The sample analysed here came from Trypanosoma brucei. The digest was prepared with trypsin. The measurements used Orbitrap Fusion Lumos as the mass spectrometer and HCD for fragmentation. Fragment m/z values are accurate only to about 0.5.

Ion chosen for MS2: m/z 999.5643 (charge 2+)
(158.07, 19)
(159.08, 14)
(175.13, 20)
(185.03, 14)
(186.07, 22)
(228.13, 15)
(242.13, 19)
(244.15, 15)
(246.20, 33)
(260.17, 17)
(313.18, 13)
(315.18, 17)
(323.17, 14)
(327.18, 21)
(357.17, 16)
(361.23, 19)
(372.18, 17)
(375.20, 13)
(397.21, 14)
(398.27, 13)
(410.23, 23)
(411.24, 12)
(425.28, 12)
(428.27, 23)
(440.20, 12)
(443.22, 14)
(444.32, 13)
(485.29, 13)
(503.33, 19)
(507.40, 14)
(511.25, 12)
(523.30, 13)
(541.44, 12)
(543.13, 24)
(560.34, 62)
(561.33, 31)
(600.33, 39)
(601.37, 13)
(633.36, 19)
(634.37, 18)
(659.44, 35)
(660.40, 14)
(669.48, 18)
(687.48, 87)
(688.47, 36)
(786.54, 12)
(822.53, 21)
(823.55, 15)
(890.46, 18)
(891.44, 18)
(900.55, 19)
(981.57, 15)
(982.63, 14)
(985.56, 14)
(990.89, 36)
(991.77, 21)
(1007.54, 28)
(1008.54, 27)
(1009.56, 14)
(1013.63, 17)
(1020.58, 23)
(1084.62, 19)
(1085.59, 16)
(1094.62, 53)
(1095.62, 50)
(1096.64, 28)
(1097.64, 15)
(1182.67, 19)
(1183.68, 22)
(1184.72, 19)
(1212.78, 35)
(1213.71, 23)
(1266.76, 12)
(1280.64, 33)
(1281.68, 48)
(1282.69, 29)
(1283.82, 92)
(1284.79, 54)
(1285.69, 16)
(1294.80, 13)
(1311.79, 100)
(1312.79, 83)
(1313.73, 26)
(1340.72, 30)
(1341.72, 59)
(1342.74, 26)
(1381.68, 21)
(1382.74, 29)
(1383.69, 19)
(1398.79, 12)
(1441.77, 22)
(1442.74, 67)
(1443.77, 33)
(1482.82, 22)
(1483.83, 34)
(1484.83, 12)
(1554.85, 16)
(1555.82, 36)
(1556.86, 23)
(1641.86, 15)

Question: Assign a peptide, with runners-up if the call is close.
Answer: RSQLDATQLAQVPTQTLK
Confidence: 0.90

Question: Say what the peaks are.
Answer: 260.17 is y2, 361.23 is y3, 687.48 is y6, 786.54 is y7, 985.56 is y9, 1398.79 is y13, 244.15 is b2, 372.18 is b3, 485.29 is b4, 600.33 is b5, 900.55 is b8, 1013.63 is b9, 1084.62 is b10, 1212.78 is b11, 1311.79 is b12, 669.48 is y6-H2O, 1294.80 is b12-NH3, 990.89 is precursor-H2O²⁺, 601.37 is b5 13C, 688.47 is y6 13C, 1085.59 is b10 13C, 1213.71 is b11 13C, 1312.79 is b12 13C

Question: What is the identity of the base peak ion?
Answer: The signal at m/z 1311.79 corresponds to b12, namely the first 12 residues (RSQLDATQLAQV), charge 1+.

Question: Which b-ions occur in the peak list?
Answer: b2, b3, b4, b5, b8, b9, b10, b11 and b12.